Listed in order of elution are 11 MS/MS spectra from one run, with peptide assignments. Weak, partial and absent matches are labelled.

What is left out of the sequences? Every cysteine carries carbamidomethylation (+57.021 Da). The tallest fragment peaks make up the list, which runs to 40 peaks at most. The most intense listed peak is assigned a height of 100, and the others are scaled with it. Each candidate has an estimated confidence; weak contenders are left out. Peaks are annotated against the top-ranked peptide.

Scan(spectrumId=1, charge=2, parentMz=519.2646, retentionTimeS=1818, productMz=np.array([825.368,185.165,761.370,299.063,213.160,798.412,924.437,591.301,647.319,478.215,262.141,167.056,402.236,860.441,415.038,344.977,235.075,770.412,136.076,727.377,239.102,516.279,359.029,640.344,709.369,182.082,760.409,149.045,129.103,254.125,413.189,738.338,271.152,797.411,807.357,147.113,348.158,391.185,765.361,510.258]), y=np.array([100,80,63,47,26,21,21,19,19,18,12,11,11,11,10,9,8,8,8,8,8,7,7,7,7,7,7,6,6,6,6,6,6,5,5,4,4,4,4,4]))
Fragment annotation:
129.103,y1-H2O
147.113,y1
185.165,a2
213.160,b2
235.075,int. SM(+15.99)
262.141,y2
348.158,int. SM(+15.99)I
391.185,y3
413.189,y7(2+)
478.215,y4
510.258,p-H2O(2+)
591.301,y5
738.338,y6
761.370,y7-CH4SO
807.357,y7-H2O
825.368,y7
860.441,y8-CH4SO
924.437,y8
Best hit: IVSM(+15.99)ISEDK
Assignment confidence: 99%
Mods: oxidation on M4
Order not fixed by the main ion series: none

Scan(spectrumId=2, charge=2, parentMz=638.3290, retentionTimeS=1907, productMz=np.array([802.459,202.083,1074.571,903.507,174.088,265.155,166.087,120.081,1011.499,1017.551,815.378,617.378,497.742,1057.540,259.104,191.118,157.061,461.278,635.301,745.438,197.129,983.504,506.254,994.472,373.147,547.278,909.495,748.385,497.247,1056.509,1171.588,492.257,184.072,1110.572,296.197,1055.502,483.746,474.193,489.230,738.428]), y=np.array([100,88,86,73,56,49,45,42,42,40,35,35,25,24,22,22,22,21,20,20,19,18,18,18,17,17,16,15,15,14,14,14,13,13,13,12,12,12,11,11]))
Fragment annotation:
120.081,imm F
166.087,y1
174.088,a2
184.072,b2-H2O
197.129,int. PV
202.083,b2
259.104,b3
265.155,y2
296.197,int. PVV
373.147,b4
461.278,y4
474.193,b5
497.247,b10-H2O(2+)
497.742,b10-NH3(2+)
506.254,b10(2+)
547.278,b11-NH3(2+)
617.378,y5
745.438,y6
802.459,y7
815.378,b8
903.507,y8
983.504,a10
994.472,b10-NH3
1011.499,b10
1017.551,y9
1057.540,y10-NH3
1074.571,y10
1110.572,b11
Best hit: NSGNTGQRPVVF
Assignment confidence: 99%
Mods: none
Order not fixed by the main ion series: N1-S2, P9-V10

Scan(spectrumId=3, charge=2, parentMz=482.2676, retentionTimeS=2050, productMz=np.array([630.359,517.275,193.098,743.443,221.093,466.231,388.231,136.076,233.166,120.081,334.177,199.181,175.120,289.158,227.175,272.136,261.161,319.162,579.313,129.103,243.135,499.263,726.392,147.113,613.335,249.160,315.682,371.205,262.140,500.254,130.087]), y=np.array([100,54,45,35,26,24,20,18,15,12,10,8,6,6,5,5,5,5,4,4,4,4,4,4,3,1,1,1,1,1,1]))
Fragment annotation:
136.076,imm Y
175.120,y1
193.098,a2
199.181,int. IL-CO
221.093,b2
227.175,int. IL
243.135,int. LE
272.136,y2-NH3
315.682,y5(2+)
334.177,b3
371.205,y3-NH3
388.231,y3
499.263,y4-H2O
517.275,y4
613.335,y5-NH3
630.359,y5
743.443,y6
Best hit: GYILEVNR
Assignment confidence: 99%
Mods: none
Order not fixed by the main ion series: G1-Y2, V6-N7

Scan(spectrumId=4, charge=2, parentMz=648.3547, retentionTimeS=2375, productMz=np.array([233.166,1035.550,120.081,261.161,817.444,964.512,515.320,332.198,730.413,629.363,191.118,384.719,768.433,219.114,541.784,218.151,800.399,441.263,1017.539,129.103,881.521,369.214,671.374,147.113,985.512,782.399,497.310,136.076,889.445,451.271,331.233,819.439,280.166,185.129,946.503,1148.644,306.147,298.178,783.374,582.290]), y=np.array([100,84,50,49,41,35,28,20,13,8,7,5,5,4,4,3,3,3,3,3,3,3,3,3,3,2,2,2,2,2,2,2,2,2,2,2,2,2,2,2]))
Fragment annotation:
120.081,imm F
129.103,y1-H2O
147.113,y1
185.129,int. IA
191.118,int. AF-CO
218.151,y2
219.114,int. AF
233.166,a2
261.161,b2
280.166,int. PSL-H2O
298.178,int. PSL
306.147,int. AFS
331.233,y3
332.198,b3
369.214,int. PSLA
497.310,y5-H2O
515.320,y5
629.363,y6
730.413,y7
817.444,y8
946.503,y9-H2O
964.512,y9
1017.539,y10-H2O
1035.550,y10
1148.644,y11
Best hit: FIAFSTNPSLAK
Assignment confidence: 99%
Mods: none
Order not fixed by the main ion series: P8-S9

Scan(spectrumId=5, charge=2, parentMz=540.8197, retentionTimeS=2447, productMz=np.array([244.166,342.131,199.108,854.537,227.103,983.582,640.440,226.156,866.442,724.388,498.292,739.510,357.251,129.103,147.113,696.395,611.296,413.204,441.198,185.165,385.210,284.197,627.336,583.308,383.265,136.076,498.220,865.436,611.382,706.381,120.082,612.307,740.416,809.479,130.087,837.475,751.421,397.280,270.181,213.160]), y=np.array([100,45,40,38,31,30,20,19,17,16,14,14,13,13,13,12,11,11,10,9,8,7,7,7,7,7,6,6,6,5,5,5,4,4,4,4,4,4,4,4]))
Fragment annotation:
129.103,y1-H2O
130.087,y1-NH3
147.113,y1
199.108,a2
226.156,y2-H2O
227.103,b2
244.166,y2
270.181,int. VGL
284.197,int. GLL
342.131,b3
357.251,y3
383.265,int. VGLL
385.210,int. DVGL
397.280,int. GLLL
413.204,a4
441.198,b4
498.220,b5
640.440,y6
696.395,a7
706.381,b7-H2O
724.388,b7
739.510,y7
809.479,a8
837.475,b8
854.537,y8
983.582,y9
Best hit: PQ(+0.98)DVGLLLPK
Assignment confidence: 99%
Mods: deamidation on Q2
Order not fixed by the main ion series: none

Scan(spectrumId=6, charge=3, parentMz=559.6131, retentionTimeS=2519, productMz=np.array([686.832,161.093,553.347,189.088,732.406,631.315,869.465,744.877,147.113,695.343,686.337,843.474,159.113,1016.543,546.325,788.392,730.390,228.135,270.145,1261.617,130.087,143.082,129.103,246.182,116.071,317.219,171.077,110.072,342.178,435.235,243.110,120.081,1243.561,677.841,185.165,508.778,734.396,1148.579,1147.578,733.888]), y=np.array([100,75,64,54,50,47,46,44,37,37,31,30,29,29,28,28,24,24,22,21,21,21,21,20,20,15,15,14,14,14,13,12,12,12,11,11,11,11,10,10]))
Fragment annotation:
110.072,imm H
120.081,imm F
129.103,y1-H2O
130.087,y1-NH3
147.113,y1
159.113,y3(2+)
161.093,a2
171.077,b2-H2O
189.088,b2
228.135,int. VQ
243.110,int. QN
246.182,y2
270.145,b3-H2O
317.219,y3
342.178,int. VQN
435.235,y7(2+)
546.325,y5
631.315,y10(2+)
686.337,y11-H2O(2+)
686.832,y11-NH3(2+)
695.343,y11(2+)
732.406,y6
744.877,y12(2+)
788.392,y13(2+)
869.465,y7
1016.543,y8
1147.578,y9
1148.579,y9 iso1
1261.617,y10
Best hit: TSVQNMFHWTQAVK
Assignment confidence: 99%
Mods: none
Order not fixed by the main ion series: T10-Q11

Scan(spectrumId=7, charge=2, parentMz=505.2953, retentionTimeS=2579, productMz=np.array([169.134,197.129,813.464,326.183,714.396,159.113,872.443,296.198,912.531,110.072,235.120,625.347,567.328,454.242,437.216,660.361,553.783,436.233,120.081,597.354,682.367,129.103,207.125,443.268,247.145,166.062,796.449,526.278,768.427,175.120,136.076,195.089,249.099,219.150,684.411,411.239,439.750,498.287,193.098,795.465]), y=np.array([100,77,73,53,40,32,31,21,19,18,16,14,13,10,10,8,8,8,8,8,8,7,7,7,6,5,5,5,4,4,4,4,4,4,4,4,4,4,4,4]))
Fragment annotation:
110.072,imm H
120.081,imm F
169.134,a2
195.089,int. HG
197.129,b2
219.150,int. VF-CO
247.145,int. VF
296.198,b3
326.183,y3
411.239,b7(2+)
436.233,y4-H2O
437.216,y4-NH3
439.750,b8(2+)
443.268,b4
454.242,y4
526.278,int. FLQH
567.328,y5
684.411,b6
714.396,y6
813.464,y7
912.531,y8
Best hit: PVVFLQHGL
Assignment confidence: 99%
Mods: none
Order not fixed by the main ion series: none

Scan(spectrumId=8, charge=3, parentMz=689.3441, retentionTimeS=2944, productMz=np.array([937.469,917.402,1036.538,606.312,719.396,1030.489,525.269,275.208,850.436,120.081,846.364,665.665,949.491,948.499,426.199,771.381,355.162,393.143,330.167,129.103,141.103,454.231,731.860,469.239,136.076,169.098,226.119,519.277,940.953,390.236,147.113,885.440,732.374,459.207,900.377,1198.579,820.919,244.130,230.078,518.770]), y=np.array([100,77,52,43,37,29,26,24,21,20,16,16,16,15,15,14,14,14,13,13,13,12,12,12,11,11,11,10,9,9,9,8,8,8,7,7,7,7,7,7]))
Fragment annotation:
129.103,y1-H2O
136.076,imm Y
141.103,a2
147.113,y1
169.098,b2
226.119,int. PQ
230.078,int. ND
244.130,int. DK
275.208,y2
330.167,int. ISE
355.162,int. PQE
390.236,y3
393.143,int. YND
426.199,b4
454.231,int. PQEV
469.239,y8(2+)
518.770,y9(2+)
519.277,y4
525.269,b5
606.312,y5
665.665,y17(3+)
719.396,y6
771.381,y13(2+)
820.919,y14(2+)
850.436,y7
885.440,y15(2+)
900.377,b8-NH3
917.402,b8
937.469,y8
940.953,y16-NH3(2+)
1030.489,b9
1036.538,y9
1198.579,b11-H2O
Best hit: APQEVYNDIVSMISEDKK
Assignment confidence: 99%
Mods: none
Order not fixed by the main ion series: Y6-D8

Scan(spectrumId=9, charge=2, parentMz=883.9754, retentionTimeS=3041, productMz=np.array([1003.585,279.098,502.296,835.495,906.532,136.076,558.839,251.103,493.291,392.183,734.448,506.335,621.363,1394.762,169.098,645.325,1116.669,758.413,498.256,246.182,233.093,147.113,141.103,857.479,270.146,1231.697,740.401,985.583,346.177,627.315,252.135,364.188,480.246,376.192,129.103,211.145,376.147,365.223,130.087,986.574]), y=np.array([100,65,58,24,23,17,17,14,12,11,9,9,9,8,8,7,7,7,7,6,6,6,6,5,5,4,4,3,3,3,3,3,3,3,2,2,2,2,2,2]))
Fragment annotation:
129.103,y1-H2O
130.087,y1-NH3
136.076,imm Y
141.103,int. PA-CO
147.113,y1
169.098,int. PA
211.145,int. LP
246.182,y2
251.103,int. YD-CO
252.135,int. PAT-H2O
270.146,int. PAT
279.098,int. YD
392.183,int. YDL
493.291,y9-H2O(2+)
498.256,int. PATID
502.296,y9(2+)
506.335,y4
558.839,y10(2+)
621.363,y5
645.325,int. PATIDF
734.448,y6
835.495,y7
906.532,y8
985.583,y9-H2O
1003.585,y9
1116.669,y10
1231.697,y11
1394.762,y12
Best hit: (+42.01)-MAKYDLPATIDFIVK
Assignment confidence: 95%
Mods: acetylation on the N-terminus
Order not fixed by the main ion series: M1-K3, F12-I13

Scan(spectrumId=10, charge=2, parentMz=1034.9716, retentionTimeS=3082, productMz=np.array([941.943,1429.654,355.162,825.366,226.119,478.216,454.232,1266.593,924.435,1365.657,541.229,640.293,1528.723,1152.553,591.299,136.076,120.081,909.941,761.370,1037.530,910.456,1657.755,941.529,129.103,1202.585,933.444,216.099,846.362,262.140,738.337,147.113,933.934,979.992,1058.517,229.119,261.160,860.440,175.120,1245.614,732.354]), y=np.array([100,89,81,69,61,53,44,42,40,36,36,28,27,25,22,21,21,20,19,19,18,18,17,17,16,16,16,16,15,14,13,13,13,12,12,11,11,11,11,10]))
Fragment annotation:
129.103,y1-H2O
136.076,imm Y
147.113,y1
226.119,int. PQ
229.119,int. EV
262.140,y2
355.162,int. PQE
454.232,int. PQEV
478.216,y4
541.229,b5
591.299,y5
640.293,b6
738.337,y6
761.370,y7-CH4SO
825.366,y7
860.440,y8-CH4SO
909.941,y16-CH4SO(2+)
924.435,y8
941.943,y16(2+)
1037.530,y9
1152.553,y10
1202.585,y11-CH4SO
1266.593,y11
1365.657,y12-CH4SO
1429.654,y12
1528.723,y13
1657.755,y14
Best hit: DAPQEVYNDIVSM(+15.99)ISEDK
Assignment confidence: 99%
Mods: oxidation on M13
Order not fixed by the main ion series: D1-A2, P3-Q4, S15-E16

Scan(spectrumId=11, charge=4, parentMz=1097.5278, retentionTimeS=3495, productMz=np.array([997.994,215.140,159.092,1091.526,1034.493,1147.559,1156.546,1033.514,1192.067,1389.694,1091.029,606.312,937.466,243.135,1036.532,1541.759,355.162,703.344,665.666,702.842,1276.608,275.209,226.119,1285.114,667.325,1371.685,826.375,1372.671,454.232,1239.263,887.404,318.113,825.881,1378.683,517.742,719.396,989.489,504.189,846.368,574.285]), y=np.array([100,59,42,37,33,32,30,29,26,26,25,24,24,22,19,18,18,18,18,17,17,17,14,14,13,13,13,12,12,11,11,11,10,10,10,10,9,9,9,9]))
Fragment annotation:
159.092,imm W
215.140,int. EI-CO
226.119,int. PQ
243.135,int. EI
275.209,y2
318.113,int. AMD
355.162,int. PQE
454.232,int. PQEV
606.312,y5
665.666,y17(3+)
719.396,y6
937.466,y8
989.489,y17-NH3(2+)
997.994,y17(2+)
1033.514,y18(2+)
1036.532,y9
1091.029,y19(2+)
1091.526,y19(2+) iso1
1156.546,y20(2+)
1192.067,y21(2+)
1239.263,y31(3+)
1285.114,y22(2+)
1378.683,y12
1541.759,y13
Best hit: YHKEIPFYNHLDFIWAMDAPQEVYNDIVSMISEDKK selected as M+1
Assignment confidence: 60%
Not ruled out: YHKEIPFYN(+0.98)HLDFIWAMDAPQEVYNDIVSMISEDKK (confidence 25%)

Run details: Taxonomy: Homo sapiens. Fragmented by HCD.